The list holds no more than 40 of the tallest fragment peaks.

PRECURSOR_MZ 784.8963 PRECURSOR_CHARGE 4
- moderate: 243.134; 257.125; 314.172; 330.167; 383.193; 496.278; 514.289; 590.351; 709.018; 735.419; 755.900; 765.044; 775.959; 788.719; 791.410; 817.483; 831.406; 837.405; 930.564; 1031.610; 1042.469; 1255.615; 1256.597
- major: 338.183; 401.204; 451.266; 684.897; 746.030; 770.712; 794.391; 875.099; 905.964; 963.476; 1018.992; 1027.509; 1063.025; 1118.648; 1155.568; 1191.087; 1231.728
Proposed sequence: SIEALLEAGQAQDTQASHAEANQQQTRLK
Assignment confidence: 0.90
Modified residues: none
Calculated monoisotopic mass: 3135.5545 Da
Precursor mass error: +0.5 ppm
Intensity explained: 60%
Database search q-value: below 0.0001
From protein: Ribosome-binding protein 1 (Rrbp1, Q99PL5)
Taxon: Mus musculus
Order taken from the database: S1-E3, G9-Q10, T14-Q15, A16-N22, Q23-K29
Interpreted peaks: 243.134 is int. IE, 257.125 is int. QQ, 314.172 is int. IEA, 330.167 is b3, 383.193 is b4-H2O, 401.204 is b4, 451.266 is y7²⁺, 496.278 is b5-H2O, 514.289 is b5, 709.018 is y19³⁺, 770.712 is y21³⁺, 791.410 is y14²⁺, 794.391 is y22³⁺, 837.405 is y23³⁺, 875.099 is y24³⁺, 905.964 is y16²⁺, 963.476 is y17²⁺, 1018.992 is y18-NH3²⁺, 1027.509 is y18²⁺, 1063.025 is y19²⁺, 1155.568 is y21²⁺, 1191.087 is y22²⁺, 1255.615 is y23²⁺
Likely also present: VTHLSTLQVGSLSVK (2+, m/z 784.95): 338.183 is b3, 590.351 is y6, 817.483 is y8, 930.564 is y9, 1031.610 is y10, 1118.648 is y11, 1231.728 is y12

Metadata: Organism: Mus musculus. Recorded for this sample: material: primary hepatocytes; genotype: liver-specific Cluh knockout. Digestion was done with trypsin. Instrument: Q Exactive, HCD.